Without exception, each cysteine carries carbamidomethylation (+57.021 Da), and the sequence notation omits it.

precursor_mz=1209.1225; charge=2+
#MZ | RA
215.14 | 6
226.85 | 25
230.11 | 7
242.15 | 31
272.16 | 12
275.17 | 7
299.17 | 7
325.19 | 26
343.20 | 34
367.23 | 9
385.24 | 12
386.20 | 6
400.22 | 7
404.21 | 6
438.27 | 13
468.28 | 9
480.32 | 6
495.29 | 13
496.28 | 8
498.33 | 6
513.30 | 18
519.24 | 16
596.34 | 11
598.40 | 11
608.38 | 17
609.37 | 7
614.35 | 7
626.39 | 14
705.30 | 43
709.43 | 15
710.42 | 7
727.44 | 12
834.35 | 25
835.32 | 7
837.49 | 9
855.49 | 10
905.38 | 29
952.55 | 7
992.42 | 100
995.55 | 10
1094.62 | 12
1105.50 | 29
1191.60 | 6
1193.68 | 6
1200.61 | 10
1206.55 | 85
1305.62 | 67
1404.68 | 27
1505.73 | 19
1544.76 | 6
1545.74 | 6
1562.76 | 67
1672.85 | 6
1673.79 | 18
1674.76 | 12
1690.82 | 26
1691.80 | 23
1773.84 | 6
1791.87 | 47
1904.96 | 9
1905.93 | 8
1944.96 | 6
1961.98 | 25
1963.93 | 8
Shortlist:
* LQTLGLTQGTVVTISAEGEDEQK, probability 0.99
Elemental formula: C102H173N27O40
Mass error: -1.2 ppm
Explained intensity: 84%
Cleavages seen: 19 of 22
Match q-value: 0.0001
Neutral mass: 2416.230 Da
Order not fixed by the main ion series: L1-Q2, G18-E19, Q22-K23
Matched peaks: {"int(TL)": 215.14, "int(QT)": 230.11, "b2": 242.15, "int(TLG)": 272.16, "y2": 275.17, "b3-H2O": 325.19, "b3": 343.20, "int(TLGL)": 385.24, "y3-H2O": 386.20, "int(QTLG)": 400.22, "y3": 404.21, "b4-H2O": 438.27, "b5-H2O": 495.29, "b5-NH3": 496.28, "b5": 513.30, "y4": 519.24, "b6-H2O": 608.38, "b6-NH3": 609.37, "b6": 626.39, "y6": 705.30, "b7-H2O": 709.43, "b7": 727.44, "y7": 834.35, "b8-H2O": 837.49, "b8": 855.49, "y8": 905.38, "y9": 992.42, "b10-H2O": 995.55, "b11-H2O": 1094.62, "y10": 1105.50, "b12-H2O": 1193.68, "prec-NH3++": 1200.61, "y11": 1206.55, "y12": 1305.62, "y13": 1404.68, "y14": 1505.73, "y15": 1562.76, "y16-NH3": 1673.79, "y16": 1690.82, "y17-H2O": 1773.84, "y17": 1791.87, "y18": 1904.96, "y19-NH3": 1944.96, "y19": 1961.98}

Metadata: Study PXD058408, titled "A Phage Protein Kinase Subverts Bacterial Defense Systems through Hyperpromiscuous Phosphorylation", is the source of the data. The sample was taken from Escherichia coli. Enzymatic digestion was performed using trypsin. Fragmentation: HCD.